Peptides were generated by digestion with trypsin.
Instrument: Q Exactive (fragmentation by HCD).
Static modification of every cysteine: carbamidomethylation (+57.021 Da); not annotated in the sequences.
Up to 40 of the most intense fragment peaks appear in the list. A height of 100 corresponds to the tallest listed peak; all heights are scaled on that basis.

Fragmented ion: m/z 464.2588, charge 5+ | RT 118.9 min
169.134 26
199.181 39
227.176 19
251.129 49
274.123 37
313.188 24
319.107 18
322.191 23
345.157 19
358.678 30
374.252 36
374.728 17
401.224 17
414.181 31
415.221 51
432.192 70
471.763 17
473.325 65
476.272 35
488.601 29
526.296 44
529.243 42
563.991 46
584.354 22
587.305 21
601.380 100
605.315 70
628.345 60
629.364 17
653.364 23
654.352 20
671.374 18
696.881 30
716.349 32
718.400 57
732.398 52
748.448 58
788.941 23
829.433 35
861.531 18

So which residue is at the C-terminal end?
Lysine [K].

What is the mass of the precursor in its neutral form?
The m/z less the proton mass (1.00728), all multiplied by 5, is 2316.258 Da.

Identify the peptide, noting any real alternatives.
LCASPVLLAHHEQLFQVARK
Match probability: 0.99

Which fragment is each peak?
374.252 y3+
473.325 y4+
601.380 y5+
748.448 y6+
374.728 y6++
861.531 y7+
628.345 y10++
696.881 y11++
732.398 y12++
488.601 y12+++
788.941 y13++
526.296 y13+++
563.991 y14+++
629.364 y16+++
274.123 b2+
345.157 b3+
432.192 b4+
529.243 b5+
584.354 y5-NH3+
414.181 b4-H2O+
199.181 internal LL-CO
227.176 internal LL
319.107 internal CAS
322.191 internal LAH

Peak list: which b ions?
b2, b3, b4 and b5.

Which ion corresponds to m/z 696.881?
Ion y11++ is the peak at m/z 696.881: the last 11 residues (HHEQLFQVARK), charge 2+.